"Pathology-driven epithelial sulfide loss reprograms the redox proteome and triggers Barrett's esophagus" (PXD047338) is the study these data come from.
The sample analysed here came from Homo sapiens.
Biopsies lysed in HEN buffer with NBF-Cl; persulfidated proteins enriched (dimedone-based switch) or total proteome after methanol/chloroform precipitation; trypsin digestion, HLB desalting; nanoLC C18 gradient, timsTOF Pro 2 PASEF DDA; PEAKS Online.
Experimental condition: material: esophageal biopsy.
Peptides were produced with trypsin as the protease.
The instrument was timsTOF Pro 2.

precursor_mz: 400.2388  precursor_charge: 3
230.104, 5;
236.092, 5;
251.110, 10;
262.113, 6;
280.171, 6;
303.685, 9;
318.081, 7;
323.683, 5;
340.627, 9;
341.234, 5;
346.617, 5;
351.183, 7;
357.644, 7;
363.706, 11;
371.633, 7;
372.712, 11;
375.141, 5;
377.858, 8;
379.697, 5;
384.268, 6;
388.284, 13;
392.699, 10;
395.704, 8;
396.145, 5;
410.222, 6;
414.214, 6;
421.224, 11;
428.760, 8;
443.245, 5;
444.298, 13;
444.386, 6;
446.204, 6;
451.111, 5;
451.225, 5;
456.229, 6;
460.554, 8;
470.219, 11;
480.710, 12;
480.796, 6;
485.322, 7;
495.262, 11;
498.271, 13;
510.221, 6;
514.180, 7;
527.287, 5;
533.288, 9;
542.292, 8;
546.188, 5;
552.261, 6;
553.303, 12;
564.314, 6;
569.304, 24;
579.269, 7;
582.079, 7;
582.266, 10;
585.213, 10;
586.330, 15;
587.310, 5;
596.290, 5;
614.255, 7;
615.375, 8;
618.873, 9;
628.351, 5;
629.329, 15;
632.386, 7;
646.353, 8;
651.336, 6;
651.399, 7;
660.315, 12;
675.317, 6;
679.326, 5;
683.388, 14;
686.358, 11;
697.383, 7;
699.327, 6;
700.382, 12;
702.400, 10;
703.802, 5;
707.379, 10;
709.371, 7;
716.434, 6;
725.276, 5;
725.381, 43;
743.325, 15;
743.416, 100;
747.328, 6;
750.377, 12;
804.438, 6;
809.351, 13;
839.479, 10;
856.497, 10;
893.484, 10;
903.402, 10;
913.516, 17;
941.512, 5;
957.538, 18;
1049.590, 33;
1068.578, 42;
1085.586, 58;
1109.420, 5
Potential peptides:
  IQTLPSDLRR, probable
Molecular formula: C51H91N17O16
Monoisotopic mass: 1197.6830 Da
Mass error: +9.7 ppm
Explained intensity: 31%
Backbone bonds with an ion: 7 of 9
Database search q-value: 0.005
Protein's organism: Homo sapiens
Observed mass: 1197.695 Da
Order taken from the database: L8-R10
Peak annotations: 280.171 [y4 2+], 323.683 [y5 2+], 428.760 [y7 2+], 444.298 [y3], 542.292 [y4-NH3], 569.304 [int(PSDLR)], 628.351 [y5-H2O], 629.329 [y5-NH3], 646.353 [y5], 743.416 [y6], 839.479 [y7-NH3], 856.497 [y7], 957.538 [y8], 1068.578 [y9-NH3], 1085.586 [y9]